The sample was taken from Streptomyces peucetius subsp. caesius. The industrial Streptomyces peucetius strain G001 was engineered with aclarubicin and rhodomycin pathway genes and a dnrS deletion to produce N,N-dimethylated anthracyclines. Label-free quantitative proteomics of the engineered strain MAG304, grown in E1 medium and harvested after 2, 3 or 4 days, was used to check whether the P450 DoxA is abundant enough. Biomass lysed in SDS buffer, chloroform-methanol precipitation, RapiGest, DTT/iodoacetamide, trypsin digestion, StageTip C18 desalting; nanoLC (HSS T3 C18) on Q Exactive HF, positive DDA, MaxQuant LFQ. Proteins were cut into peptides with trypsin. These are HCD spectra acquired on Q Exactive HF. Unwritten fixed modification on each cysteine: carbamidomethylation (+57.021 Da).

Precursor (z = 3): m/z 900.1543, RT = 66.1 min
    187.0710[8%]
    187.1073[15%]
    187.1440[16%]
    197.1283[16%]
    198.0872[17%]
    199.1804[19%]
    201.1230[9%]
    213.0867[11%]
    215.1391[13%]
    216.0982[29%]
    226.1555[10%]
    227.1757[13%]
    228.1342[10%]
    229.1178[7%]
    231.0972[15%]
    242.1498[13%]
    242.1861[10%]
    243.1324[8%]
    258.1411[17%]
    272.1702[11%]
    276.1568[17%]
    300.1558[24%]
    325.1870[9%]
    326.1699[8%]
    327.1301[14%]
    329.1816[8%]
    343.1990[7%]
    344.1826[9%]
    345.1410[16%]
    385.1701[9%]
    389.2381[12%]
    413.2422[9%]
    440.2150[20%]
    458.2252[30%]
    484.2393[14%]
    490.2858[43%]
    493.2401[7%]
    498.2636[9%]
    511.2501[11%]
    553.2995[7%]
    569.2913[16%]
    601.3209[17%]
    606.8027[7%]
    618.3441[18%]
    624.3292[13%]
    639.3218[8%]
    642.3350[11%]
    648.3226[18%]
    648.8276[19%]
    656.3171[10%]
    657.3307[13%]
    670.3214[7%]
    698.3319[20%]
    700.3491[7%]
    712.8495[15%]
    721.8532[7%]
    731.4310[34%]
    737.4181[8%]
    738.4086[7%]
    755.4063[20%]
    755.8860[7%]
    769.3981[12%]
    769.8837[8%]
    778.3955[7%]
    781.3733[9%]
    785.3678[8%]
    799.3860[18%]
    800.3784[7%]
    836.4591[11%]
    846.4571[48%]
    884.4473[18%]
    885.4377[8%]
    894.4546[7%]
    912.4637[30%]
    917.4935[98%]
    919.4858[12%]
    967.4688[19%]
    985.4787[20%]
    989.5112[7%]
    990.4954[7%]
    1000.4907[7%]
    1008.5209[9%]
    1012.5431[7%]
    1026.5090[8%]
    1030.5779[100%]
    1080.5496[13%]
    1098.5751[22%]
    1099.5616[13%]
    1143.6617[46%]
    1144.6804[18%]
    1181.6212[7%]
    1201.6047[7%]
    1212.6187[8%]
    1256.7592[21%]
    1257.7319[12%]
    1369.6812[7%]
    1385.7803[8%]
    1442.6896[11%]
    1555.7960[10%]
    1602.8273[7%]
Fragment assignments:
mz,ion
187.0710,internal AD
187.1073,b2
187.1440,internal TI-CO
197.1283,internal TI-H2O
198.0872,internal NT-H2O
199.1804,internal LI-CO
201.1230,internal DI-CO
213.0867,internal ET-H2O
215.1391,internal TI
216.0982,internal NT
226.1555,internal PK
227.1757,internal LI
228.1342,internal IN
229.1178,internal DI
231.0972,internal ET
242.1498,internal LQ
243.1324,internal IE
258.1411,y2-H2O
276.1568,y2
300.1558,internal LAD
325.1870,internal LQT-H2O
326.1699,internal IET-H2O
327.1301,internal NTE-H2O
329.1816,internal TIN
343.1990,internal LQT
344.1826,internal IET
345.1410,internal NTE
389.2381,y3
413.2422,internal ILAD
458.2252,internal ETIN
484.2393,b9-H2O++
490.2858,y4
493.2401,b9++
569.2913,internal PKDDI
601.3209,y5-NH3
606.8027,b11++
618.3441,y5
648.3226,b12-H2O++
648.8276,b12-NH3++
657.3307,b12++
698.3319,internal PKDDIE
712.8495,b13-H2O++
721.8532,b13++
731.4310,y6
755.4063,b7
769.3981,b14-H2O++
769.8837,b14-NH3++
778.3955,b14++
846.4571,y7
884.4473,b8
917.4935,y8
967.4688,b9-H2O
985.4787,b9
1030.5779,y9
1080.5496,b10-H2O
1098.5751,b10
1143.6617,y10
1212.6187,b11
1256.7592,y11
1385.7803,y12
1442.6896,b13
1555.7960,b14
Peptide: VSPKDDIETINTELILADLQTIEK (99%)
Molecular formula: C118H200N28O43
Share of listed intensity explained: 75%
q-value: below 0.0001
Protein's organism: Streptomyces peucetius
Measured neutral mass: 2697.441 Da